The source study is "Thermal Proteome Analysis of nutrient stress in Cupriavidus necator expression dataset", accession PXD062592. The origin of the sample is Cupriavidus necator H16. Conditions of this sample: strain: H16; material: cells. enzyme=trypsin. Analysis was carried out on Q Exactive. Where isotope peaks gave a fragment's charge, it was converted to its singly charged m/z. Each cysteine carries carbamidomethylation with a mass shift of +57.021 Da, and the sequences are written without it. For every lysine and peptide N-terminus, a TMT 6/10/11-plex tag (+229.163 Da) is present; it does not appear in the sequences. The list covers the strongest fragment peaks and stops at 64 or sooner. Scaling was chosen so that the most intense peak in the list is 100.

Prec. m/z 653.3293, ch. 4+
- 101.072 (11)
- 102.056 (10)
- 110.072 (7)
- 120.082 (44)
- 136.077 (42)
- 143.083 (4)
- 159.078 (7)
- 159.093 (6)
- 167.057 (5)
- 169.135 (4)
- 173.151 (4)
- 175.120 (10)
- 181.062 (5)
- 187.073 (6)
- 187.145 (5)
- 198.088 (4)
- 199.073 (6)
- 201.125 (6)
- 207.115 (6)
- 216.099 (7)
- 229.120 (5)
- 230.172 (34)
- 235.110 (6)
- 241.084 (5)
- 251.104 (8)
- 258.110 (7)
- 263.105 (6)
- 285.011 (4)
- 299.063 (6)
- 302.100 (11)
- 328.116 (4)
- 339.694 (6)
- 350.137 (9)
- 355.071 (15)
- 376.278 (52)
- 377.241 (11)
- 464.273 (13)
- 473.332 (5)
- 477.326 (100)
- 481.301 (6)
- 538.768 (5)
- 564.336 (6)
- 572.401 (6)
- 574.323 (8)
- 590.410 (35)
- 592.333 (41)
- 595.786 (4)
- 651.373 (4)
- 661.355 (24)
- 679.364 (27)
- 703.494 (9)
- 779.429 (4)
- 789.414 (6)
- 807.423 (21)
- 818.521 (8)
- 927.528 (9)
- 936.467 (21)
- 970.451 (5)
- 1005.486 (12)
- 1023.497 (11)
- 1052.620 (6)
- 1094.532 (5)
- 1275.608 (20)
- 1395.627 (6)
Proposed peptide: FSQSQESAADDYSFDLLTK (very high, 99%)
Formula: C110[13C]8H178N24[15N]2O40
Calculated mass: 2609.2903 Da
Precursor error: -0.8 ppm
Explained intensity: 82%
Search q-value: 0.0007
Order not shown by the fragments: A9-D11, S13-F14
Peaks accounted for: 101.072 is imm Q; 102.056 is imm E; 120.082 is imm F; 136.077 is imm Y; 143.083 is internal-AA; 159.078 is internal-SA; 187.073 is internal-AD; 198.088 is internal-SQ-H2O; 201.125 is internal-DL-CO; 207.115 is internal-SF-CO; 216.099 is internal-SQ; 229.120 is internal-DL; 230.172 is tag ion; 235.110 is internal-SF; 251.104 is internal-YS; 258.110 is internal-QE; 263.105 is internal-FD; 302.100 is internal-ADD; 350.137 is internal-SFD; 376.278 is y1; 377.241 is b1; 464.273 is b2; 477.326 is y2; 564.336 is a3; 572.401 is y3-H2O; 574.323 is b3-H2O; 590.410 is y3; 592.333 is b3; 651.373 is a4; 661.355 is b4-H2O; 679.364 is b4; 703.494 is y4; 779.429 is a5; 789.414 is b5-H2O; 807.423 is b5; 818.521 is y5; 936.467 is b6; 1005.486 is b7-H2O; 1023.497 is b7; 1052.620 is y7; 1094.532 is b8; 1395.627 is b11